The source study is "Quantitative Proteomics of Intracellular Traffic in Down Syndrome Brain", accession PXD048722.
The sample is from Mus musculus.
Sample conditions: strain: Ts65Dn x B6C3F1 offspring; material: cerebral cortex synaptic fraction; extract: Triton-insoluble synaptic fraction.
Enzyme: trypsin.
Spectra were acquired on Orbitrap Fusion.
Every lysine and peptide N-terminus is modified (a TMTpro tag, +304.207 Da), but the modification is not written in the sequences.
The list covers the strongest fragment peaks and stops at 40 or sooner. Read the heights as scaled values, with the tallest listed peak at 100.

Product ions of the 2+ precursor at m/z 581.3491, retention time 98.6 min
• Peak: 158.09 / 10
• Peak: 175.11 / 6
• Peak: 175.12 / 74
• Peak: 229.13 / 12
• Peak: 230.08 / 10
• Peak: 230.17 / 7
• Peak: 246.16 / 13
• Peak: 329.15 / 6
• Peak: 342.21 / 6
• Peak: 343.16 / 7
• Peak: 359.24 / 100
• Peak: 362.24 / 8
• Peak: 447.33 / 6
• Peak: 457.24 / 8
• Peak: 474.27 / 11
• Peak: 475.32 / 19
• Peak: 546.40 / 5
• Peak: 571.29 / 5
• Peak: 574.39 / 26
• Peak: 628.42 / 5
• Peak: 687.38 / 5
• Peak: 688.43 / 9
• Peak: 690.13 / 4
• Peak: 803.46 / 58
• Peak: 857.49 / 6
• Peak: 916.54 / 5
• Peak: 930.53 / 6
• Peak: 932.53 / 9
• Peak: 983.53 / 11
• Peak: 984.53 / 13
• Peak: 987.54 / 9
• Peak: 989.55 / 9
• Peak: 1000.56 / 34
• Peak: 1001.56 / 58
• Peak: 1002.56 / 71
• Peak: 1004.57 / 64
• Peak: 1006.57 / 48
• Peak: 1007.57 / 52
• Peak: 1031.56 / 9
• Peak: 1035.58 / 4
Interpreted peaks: 175.12 y(1) +R, 246.16 y(2) +A, 359.24 y(3) +L, 474.27 y(4) +D, 687.38 y(6) +VN, 362.24 b(1) +G, 475.32 b(2) +L, 574.39 b(3) +V, 688.43 b(4) +N, 803.46 b(5) +D, 916.54 b(6) +L, 158.09 y(1)-NH3, 229.13 y(2)-NH3, 342.21 y(3)-NH3, 457.24 y(4)-NH3, 571.29 y(5)-NH3, 447.33 a(2), 546.40 a(3), 230.08 int. ND, 329.15 int. VND, 343.16 int. NDL
Proposed sequence: GLVNDLAR, probability 0.99
Modified residues: only the fixed ones | Elemental formula: C44[13C]7H89N13[15N]2O15 | Mass error: -0.1 ppm | Bond coverage: 7 of 7 | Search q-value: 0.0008 | Taxon: Mus musculus | Observed mass: 1160.684 Da